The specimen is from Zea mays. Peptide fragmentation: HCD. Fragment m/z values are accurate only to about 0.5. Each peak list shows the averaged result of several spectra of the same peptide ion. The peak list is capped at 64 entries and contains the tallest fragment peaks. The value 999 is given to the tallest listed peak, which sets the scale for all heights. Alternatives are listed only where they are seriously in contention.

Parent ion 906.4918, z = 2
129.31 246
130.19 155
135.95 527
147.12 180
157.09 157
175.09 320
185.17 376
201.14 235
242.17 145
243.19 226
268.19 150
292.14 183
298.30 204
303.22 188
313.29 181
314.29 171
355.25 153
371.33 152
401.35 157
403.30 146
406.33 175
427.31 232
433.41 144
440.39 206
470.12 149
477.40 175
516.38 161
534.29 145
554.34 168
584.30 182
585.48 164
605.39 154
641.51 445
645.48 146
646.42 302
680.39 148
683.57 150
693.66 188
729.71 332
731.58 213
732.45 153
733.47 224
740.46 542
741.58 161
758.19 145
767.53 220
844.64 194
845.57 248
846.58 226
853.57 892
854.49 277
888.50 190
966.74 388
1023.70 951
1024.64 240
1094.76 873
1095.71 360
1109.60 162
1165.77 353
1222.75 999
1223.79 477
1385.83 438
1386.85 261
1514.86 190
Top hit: LAIEYGAAGIIVSNHGAR - 99%
Matched intensity: 59% | Backbone bonds with an ion: 15 of 17
Assignments: 1222.75 is y13, 1023.70 is y10, 853.57 is y8, 1094.76 is y11, 740.46 is y7, 1223.79 is y13 13C, 641.51 is y6, 1385.83 is y14, 966.74 is y9, 185.17 is b2, 1095.71 is y11 13C, 1165.77 is y12, 175.09 is y1, 854.49 is y8 13C, 1386.85 is y14 13C, 1024.64 is y10 13C, 427.31 is b4, 846.58 is b9, 440.39 is y4, 298.30 is b3, 1514.86 is y15, 303.22 is y3, 693.66 is y14++, 554.34 is y5, 741.58 is y7 13C, 157.09 is a2 or y1-H2O, 758.19 is y15++